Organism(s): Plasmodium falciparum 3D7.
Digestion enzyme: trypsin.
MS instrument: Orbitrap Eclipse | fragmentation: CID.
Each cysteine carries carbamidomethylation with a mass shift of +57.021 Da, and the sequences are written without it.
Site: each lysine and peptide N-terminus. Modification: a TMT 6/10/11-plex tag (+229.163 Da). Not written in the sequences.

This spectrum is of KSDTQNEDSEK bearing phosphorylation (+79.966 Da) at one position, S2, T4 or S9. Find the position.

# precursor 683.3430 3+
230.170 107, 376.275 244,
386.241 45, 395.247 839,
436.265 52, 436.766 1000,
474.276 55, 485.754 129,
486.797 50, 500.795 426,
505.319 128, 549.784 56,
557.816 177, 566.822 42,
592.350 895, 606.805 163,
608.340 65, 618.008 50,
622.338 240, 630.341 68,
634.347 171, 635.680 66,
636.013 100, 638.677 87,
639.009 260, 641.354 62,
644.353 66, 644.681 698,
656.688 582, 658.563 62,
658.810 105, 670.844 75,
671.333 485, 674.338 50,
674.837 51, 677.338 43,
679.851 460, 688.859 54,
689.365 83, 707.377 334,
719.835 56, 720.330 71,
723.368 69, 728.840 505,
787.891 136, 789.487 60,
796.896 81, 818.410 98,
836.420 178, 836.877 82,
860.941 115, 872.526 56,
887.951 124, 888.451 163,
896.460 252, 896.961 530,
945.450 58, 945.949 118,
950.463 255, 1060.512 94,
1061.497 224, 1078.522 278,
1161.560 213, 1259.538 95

T4 bears the modification, and the peptide is KSDT(+79.97)QNEDSEK. The modification must be on T4, not on S2, to fit b3^2 at 395.247, b3 at 789.487 and y8 at 1259.538. What is seen for y3 at 592.350, y4 at 707.377 and b8^2 at 728.840 fits T4 and does not fit S9.

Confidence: confident, 99%
Explained peaks: 376.275 -> y1, 505.319 -> y2, 592.350 -> y3, 707.377 -> y4, 836.420 -> y5, 950.463 -> y6, 1078.522 -> y7, 1259.538 -> y8, 789.487 -> b3, 395.247 -> b3^2, 485.754 -> b4^2, 549.784 -> b5^2, 606.805 -> b6^2, 728.840 -> b8^2, 836.877 -> b10^2, 689.365 -> y4-18, 818.410 -> y5-18, 1060.512 -> y7-18, 1061.497 -> y7-17, 1161.560 -> y8-98, 386.241 -> b3-18^2, 872.526 -> b4-98, 436.766 -> b4-98^2, 500.795 -> b5-98^2, 557.816 -> b6-98^2, 622.338 -> b7-98^2, 679.851 -> b8-98^2, 719.835 -> b8-18^2, 720.330 -> b8-17^2, 723.368 -> b9-98^2, 787.891 -> b10-98^2, 677.338 -> precursor-18^3, 230.170 -> intact tag